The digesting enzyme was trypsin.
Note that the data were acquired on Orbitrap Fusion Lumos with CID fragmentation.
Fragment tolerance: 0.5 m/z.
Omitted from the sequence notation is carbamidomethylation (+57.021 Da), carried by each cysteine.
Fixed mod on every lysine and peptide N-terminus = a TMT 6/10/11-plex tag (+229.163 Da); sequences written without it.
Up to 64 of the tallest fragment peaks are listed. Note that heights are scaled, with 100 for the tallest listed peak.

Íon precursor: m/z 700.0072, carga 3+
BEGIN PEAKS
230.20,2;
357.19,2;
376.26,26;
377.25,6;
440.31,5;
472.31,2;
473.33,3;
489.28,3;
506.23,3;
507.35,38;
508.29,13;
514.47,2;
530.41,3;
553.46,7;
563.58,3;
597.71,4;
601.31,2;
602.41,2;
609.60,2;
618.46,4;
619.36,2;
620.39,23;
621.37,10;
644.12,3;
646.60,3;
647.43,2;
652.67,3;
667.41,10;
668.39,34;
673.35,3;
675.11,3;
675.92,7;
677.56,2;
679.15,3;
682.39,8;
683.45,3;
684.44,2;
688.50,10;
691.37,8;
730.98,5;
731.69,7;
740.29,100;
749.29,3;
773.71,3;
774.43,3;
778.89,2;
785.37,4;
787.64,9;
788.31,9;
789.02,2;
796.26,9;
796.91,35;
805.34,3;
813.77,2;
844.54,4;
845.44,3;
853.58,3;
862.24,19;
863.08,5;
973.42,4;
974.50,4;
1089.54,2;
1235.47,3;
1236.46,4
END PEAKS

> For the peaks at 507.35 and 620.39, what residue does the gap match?
A residue mass of 113.08, that of leucine or isoleucine (L/I), matches the observed gap of 113.04.

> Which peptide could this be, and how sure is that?
LEEDQEDM[Oxidation]NELMK (0.99)

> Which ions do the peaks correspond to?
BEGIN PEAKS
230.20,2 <unknown>;
357.19,2 <unknown>;
376.26,26 <y1>;
377.25,6 <y1+i>;
440.31,5 <unknown>;
472.31,2 <b2>;
473.33,3 <unknown>;
489.28,3 <y2-18>;
506.23,3 <unknown>;
507.35,38 <y2>;
508.29,13 <y2+i>;
514.47,2 <unknown>;
530.41,3 <unknown>;
553.46,7 <unknown>;
563.58,3 <unknown>;
597.71,4 <unknown>;
601.31,2 <b3>;
602.41,2 <y3-18>;
609.60,2 <unknown>;
618.46,4 <unknown>;
619.36,2 <unknown>;
620.39,23 <y3>;
621.37,10 <y3+i>;
644.12,3 <unknown>;
646.60,3 <unknown>;
647.43,2 <unknown>;
652.67,3 <unknown>;
667.41,10 <unknown>;
668.39,34 <unknown>;
673.35,3 <unknown>;
675.11,3 <unknown>;
675.92,7 <unknown>;
677.56,2 <unknown>;
679.15,3 <unknown>;
682.39,8 <unknown>;
683.45,3 <unknown>;
684.44,2 <unknown>;
688.50,10 <a4>;
691.37,8 <unknown>;
730.98,5 <unknown>;
731.69,7 <unknown>;
740.29,100 <b10^2>;
749.29,3 <unknown>;
773.71,3 <unknown>;
774.43,3 <unknown>;
778.89,2 <unknown>;
785.37,4 <unknown>;
787.64,9 <b11-18^2>;
788.31,9 <unknown>;
789.02,2 <unknown>;
796.26,9 <b11^2>;
796.91,35 <unknown>;
805.34,3 <unknown>;
813.77,2 <y11^2>;
844.54,4 <b5>;
845.44,3 <unknown>;
853.58,3 <unknown>;
862.24,19 <b12^2>;
863.08,5 <unknown>;
973.42,4 <b6>;
974.50,4 <unknown>;
1089.54,2 <unknown>;
1235.47,3 <b8>;
1236.46,4 <unknown>
END PEAKS

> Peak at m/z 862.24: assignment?
That peak, m/z 862.24, is b12^2: the first 12 residues (LEEDQEDMNELM), charge 2+.